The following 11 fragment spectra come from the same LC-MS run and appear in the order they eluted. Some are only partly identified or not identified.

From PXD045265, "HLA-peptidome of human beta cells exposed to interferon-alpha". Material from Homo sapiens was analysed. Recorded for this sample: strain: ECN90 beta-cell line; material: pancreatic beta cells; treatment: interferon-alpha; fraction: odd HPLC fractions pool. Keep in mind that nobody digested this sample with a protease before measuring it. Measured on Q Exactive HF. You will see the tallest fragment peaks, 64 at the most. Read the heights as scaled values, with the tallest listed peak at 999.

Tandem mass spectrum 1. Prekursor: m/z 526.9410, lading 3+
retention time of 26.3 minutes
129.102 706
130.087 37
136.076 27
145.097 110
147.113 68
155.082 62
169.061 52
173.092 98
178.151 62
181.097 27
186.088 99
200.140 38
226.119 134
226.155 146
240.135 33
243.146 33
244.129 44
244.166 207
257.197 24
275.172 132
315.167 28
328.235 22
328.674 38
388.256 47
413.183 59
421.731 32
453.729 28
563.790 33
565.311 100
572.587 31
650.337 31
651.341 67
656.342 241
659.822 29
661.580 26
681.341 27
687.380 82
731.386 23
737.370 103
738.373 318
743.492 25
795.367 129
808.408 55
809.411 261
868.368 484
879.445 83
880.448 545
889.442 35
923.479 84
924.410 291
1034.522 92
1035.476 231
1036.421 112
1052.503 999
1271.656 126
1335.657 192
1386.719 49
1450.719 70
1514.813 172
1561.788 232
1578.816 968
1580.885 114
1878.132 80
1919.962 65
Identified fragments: 147.11 [y1+ +K] | 244.17 [y2+ +P] | 656.34 [y5+ +PWE] | 328.67 [y5++] | 1450.72 [y11+] | 681.34 [b5+] | 923.48 [b7+ +NK] | 1335.66 [b10+ +PWE] | 129.10 [y1-H2O+] | 130.09 [y1-NH3+] | 226.16 [y2-H2O+] | 1386.72 [y11-CH4SO+] | 731.39 [b6-CH4SO+] | 453.73 [b7-NH3++] | 1271.66 [b10-CH4SO+] | 659.82 [b10-NH3++] | 1578.82 [precursor+] | 136.08 [immonium Y]
Proposed sequence: KM(+15.99)KNYNKPWEPK
Match probability: 90%
Chemical formula: C72H111N19O19S; Explained intensity: 34%
Another precursor seems to contribute: ATAASSSSLEK, 2+, precursor 526.27. Ions: 173.09 [b2+] | 244.13 [b3+] | 315.17 [b4+] | 650.34 [y6+] | 737.37 [y7+] | 808.41 [y8+] | 879.45 [y9+]

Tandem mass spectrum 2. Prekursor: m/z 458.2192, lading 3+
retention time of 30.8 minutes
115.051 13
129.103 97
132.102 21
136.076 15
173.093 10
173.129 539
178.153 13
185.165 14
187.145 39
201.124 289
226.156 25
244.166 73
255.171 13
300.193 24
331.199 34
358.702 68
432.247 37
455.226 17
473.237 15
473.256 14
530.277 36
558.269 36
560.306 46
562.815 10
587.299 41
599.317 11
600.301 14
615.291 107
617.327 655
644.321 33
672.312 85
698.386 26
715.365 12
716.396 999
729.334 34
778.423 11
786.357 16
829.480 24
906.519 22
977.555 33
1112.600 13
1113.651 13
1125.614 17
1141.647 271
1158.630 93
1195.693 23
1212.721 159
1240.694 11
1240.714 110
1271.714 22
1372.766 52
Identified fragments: 558.27 [y4+] | 615.29 [y5+ +G] | 672.31 [y6+ +G] | 729.33 [y7+ +G] | 786.36 [y8+ +G] | 473.26 [b5+] | 530.28 [b6+ +G] | 587.30 [b7+ +G] | 644.32 [b8+ +G] | 136.08 [immonium Y]
Proposed sequence: KMAAAGGGGGGGRYY
Match probability: 90%
Chemical formula: C58H89N19O18S; Explained intensity: 9%

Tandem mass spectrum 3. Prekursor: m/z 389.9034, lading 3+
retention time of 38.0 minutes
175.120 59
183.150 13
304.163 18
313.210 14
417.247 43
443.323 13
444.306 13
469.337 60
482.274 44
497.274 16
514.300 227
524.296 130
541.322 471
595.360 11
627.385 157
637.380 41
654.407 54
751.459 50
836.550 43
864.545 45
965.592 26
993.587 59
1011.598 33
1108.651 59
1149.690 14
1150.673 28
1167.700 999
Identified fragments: 175.12 [y1+ +R] | 304.16 [y2+ +E] | 417.25 [y3+ +I] | 514.30 [y4+ +P] | 627.39 [y5+ +L] | 1011.60 [y8+ +RLD] | 313.21 [b2+ +RR] | 541.32 [b4+ +LD] | 654.41 [b5+ +L] | 751.46 [b6+ +P] | 864.55 [b7+ +I] | 993.59 [b8+ +E] | 497.27 [y4-NH3+] | 524.30 [b4-NH3+] | 637.38 [b5-NH3+] | 836.55 [a7+] | 965.59 [a8+] | 1167.70 [precursor+]
Proposed sequence: RRLDLPIER
Match probability: 99%
Chemical formula: C50H90N18O14; Explained intensity: 91%

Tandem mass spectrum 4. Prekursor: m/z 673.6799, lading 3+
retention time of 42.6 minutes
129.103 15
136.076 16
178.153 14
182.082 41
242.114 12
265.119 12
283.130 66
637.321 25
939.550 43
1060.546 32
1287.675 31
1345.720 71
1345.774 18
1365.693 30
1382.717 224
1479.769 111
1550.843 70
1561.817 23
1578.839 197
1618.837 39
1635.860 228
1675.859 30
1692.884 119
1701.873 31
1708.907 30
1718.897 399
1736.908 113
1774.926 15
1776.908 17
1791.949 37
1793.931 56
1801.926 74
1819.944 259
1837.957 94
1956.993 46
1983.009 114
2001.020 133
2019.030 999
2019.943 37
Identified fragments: 182.08 [y1+ +Y] | 283.13 [y2+ +T] | 637.32 [y6+] | 939.55 [b7+] | 1382.72 [b11+] | 1479.77 [b12+ +P] | 1578.84 [b13+ +V] | 1635.86 [b14+ +G] | 1736.91 [b15+ +T] | 1837.96 [b16+ +T] | 265.12 [y2-H2O+] | 1365.69 [b11-NH3+] | 1561.82 [b13-NH3+] | 1618.84 [b14-NH3+] | 1718.90 [b15-H2O+] | 1819.94 [b16-H2O+] | 1550.84 [a13+] | 1708.91 [a15+] | 2019.03 [precursor+] | 136.08 [immonium Y]
Proposed sequence: RLRLREDENAEPVGTTY
Match probability: 90%
Chemical formula: C85H139N27O30; Explained intensity: 77%

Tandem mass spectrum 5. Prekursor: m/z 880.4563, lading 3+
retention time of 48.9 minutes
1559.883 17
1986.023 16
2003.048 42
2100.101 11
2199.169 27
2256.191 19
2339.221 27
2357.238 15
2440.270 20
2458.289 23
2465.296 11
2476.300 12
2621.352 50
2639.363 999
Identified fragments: 2465.30 [y21+] | 1559.88 [b13+] | 2003.05 [b17+] | 2100.10 [b18+ +P] | 2199.17 [b19+ +V] | 2256.19 [b20+ +G] | 2357.24 [b21+ +T] | 2458.29 [b22+ +T] | 1986.02 [b17-NH3+] | 2339.22 [b21-H2O+] | 2440.27 [b22-H2O+] | 2639.36 [precursor+]
Proposed sequence: SSPVLHRLRLREDENAEPVGTTY
Match probability: 90%
Chemical formula: C113H183N35O38; Explained intensity: 95%

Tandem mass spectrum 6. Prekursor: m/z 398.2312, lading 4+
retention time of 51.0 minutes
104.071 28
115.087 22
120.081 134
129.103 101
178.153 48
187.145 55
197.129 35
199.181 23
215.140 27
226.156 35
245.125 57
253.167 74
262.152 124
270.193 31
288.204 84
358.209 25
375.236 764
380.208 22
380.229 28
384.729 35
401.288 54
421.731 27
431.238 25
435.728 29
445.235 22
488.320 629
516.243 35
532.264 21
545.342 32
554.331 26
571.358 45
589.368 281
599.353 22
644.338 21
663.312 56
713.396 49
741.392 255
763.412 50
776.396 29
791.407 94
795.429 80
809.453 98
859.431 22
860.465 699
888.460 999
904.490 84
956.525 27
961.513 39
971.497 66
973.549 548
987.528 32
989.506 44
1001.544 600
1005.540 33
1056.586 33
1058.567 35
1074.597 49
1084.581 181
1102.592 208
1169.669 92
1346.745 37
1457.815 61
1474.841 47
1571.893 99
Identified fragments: 262.15 [y2+ +RS] | 375.24 [y3+ +I] | 488.32 [y4+ +L] | 589.37 [y5+ +T] | 226.16 [b2+ +PK] | 741.39 [b6+] | 888.46 [b7+ +F] | 1001.54 [b8+ +L] | 1102.59 [b9+ +T] | 245.13 [y2-NH3+] | 358.21 [y3-NH3+] | 571.36 [y5-H2O+] | 1346.75 [y11-H2O+] | 1474.84 [y12-H2O+] | 435.73 [b7-H2O++] | 1084.58 [b9-H2O+] | 713.40 [a6+] | 860.47 [a7+] | 973.55 [a8+] | 1074.60 [a9+] | 187.15 [internal LT-CO] | 197.13 [internal LT-H2O] | 215.14 [internal LT] | 270.19 [internal IR] | 516.24 [internal TREE] | 120.08 [immonium F]
Proposed sequence: PKTREEFLTLIRS
Match probability: 95%
Chemical formula: C71H120N20O21; Explained intensity: 77%

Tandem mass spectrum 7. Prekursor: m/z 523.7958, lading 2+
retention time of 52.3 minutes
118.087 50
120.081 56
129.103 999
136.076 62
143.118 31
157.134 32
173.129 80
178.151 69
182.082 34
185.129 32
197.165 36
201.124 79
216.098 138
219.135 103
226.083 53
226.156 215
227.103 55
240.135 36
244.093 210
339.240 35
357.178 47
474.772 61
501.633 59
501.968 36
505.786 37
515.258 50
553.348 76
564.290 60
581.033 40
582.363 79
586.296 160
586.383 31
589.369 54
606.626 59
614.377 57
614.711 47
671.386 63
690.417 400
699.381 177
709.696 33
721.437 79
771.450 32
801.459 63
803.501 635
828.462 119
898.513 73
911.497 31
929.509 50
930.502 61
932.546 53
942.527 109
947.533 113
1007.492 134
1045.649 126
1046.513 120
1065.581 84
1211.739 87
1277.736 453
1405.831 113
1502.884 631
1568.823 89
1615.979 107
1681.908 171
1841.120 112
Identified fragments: 118.09 [y1+ +V] | 219.14 [y2+ +T] | 589.37 [y5+ +RLT] | 690.42 [y6+ +T] | 803.50 [y7+ +I] | 932.55 [y8+ +E] | 244.09 [b2+ +NE] | 357.18 [b3+ +I] | 828.46 [b7+] | 929.51 [b8+ +T] | 201.12 [y2-H2O+] | 226.08 [b2-H2O+] | 911.50 [b8-H2O+] | 216.10 [a2+]
Proposed sequence: NEITRLTTV
Match probability: 99%
Chemical formula: C44H79N13O16; Explained intensity: 26%

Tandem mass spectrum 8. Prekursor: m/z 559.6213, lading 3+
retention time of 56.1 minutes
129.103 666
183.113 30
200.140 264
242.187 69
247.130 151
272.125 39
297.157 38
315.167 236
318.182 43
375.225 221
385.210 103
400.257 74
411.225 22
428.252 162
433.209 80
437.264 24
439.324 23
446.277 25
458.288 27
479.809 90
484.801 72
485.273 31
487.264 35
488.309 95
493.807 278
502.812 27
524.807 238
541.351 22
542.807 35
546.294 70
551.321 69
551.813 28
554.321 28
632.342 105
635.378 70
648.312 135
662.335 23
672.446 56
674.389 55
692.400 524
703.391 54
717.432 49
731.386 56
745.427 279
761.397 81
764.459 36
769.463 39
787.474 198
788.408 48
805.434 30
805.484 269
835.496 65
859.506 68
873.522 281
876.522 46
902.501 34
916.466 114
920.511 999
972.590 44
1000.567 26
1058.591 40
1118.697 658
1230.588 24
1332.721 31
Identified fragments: 648.31 [y5+] | 761.40 [y6+ +I] | 487.26 [b5+] | 731.39 [b7+ +PF] | 788.41 [b8+ +G] | 916.47 [b9+ +Q] | 1332.72 [b12+ +IFR] | 1230.59 [y11-NH3+] | 703.39 [a7+]
Proposed sequence: SVRSGPFGQIFRPDN
Match probability: 45%
Also possible: SVRSGPFGQLFRPDN, 45%

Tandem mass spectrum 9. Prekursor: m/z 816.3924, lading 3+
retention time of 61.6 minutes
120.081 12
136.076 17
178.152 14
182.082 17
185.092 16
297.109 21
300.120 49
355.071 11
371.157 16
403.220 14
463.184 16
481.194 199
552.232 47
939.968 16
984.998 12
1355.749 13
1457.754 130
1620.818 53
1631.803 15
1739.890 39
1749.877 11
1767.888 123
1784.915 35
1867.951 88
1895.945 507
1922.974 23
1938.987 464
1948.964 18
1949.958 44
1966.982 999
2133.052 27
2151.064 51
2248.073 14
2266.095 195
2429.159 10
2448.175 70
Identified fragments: 182.08 [y1+ +Y] | 297.11 [y2+ +D] | 481.19 [y4+ +PS] | 552.23 [y5+ +A] | 1457.75 [b13+] | 1620.82 [b14+ +Y] | 1767.89 [b15+ +F] | 1895.95 [b16+ +Q] | 1966.98 [b17+ +A] | 2151.06 [b19+ +PS] | 2266.10 [b20+ +D] | 463.18 [y4-H2O+] | 1749.88 [b15-H2O+] | 939.97 [b16-NH3++] | 1948.96 [b17-H2O+] | 1949.96 [b17-NH3+] | 2133.05 [b19-H2O+] | 2248.07 [b20-H2O+] | 1739.89 [a15+] | 1867.95 [a16+] | 1938.99 [a17+] | 185.09 [internal PS] | 300.12 [internal PSD] | 371.16 [internal APSD] | 120.08 [immonium F] | 136.08 [immonium Y]
Proposed sequence: (-17.03)-QSRRGPLVKYSSDYFQAPSDY
Match probability: 90%
Chemical formula: C110H159N29O35; Explained intensity: 94%

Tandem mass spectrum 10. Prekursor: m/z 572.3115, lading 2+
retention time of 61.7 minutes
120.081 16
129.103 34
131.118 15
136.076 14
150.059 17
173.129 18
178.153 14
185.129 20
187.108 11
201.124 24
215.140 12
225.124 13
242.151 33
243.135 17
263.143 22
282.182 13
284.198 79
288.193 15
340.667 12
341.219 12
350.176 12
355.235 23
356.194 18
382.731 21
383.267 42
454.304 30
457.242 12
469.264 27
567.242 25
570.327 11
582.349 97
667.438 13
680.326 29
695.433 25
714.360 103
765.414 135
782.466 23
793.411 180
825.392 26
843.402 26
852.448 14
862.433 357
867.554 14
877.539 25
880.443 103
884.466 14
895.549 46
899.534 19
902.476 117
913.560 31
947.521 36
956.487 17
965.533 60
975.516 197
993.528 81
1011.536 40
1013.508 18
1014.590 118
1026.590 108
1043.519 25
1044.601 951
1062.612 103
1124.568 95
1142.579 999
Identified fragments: 356.19 [y3+ +HSL] | 457.24 [y4+ +T] | 570.33 [y5+ +L] | 902.48 [y8+ +GFQ] | 242.15 [b2+ +LQ] | 201.12 [y2-H2O+] | 884.47 [y8-H2O+] | 1013.51 [y9-NH3+] | 225.12 [b2-NH3+] | 120.08 [immonium F]
Proposed sequence: LQGFQLTHSL
Match probability: 90%
Chemical formula: C52H82N14O15; Explained intensity: 6%

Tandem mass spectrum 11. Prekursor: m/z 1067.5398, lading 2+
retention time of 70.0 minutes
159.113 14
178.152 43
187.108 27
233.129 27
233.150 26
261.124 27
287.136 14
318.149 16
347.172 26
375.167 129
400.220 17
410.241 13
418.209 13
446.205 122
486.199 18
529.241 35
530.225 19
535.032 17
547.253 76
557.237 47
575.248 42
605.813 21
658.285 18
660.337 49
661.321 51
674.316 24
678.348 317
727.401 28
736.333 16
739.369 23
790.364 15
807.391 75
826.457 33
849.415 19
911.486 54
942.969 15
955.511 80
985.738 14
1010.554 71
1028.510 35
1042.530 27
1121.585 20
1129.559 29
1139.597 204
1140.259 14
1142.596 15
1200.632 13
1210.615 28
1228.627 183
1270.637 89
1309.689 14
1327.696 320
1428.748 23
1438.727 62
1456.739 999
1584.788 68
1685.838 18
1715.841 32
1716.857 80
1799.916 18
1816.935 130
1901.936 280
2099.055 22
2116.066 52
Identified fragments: 233.15 [y2+ +TL] | 678.35 [y6+] | 807.39 [y7+ +E] | 1816.94 [y17+] | 187.11 [b2+ +SV] | 318.15 [b3+ +M] | 826.46 [b8+] | 1028.51 [b10+ +SD] | 1129.56 [b11+ +T] | 1228.63 [b12+ +V] | 1327.70 [b13+ +V] | 1456.74 [b14+ +E] | 1716.86 [b16+ +PY] | 1901.94 [b18+ +NA] | 400.22 [y4-H2O+] | 660.34 [y6-H2O+] | 661.32 [y6-NH3+] | 790.36 [y7-NH3+] | 1799.92 [y17-NH3+] | 1210.62 [b12-H2O+] | 605.81 [b12-H2O++] | 1309.69 [b13-H2O+] | 1438.73 [b14-H2O+] | 159.11 [a2+] | 1200.63 [a12+] | 1428.75 [a14+] | 233.13 [internal PY-CO] | 261.12 [internal PY] | 287.14 [internal NAT] | 375.17 [internal PYN] | 410.24 [internal PSPK] | 446.21 [internal PYNA] | 547.25 [internal PYNAT]
Proposed sequence: SVMPSPKVSDTVVEPYNATL
Match probability: 99%
Chemical formula: C94H152N22O32S; Explained intensity: 73%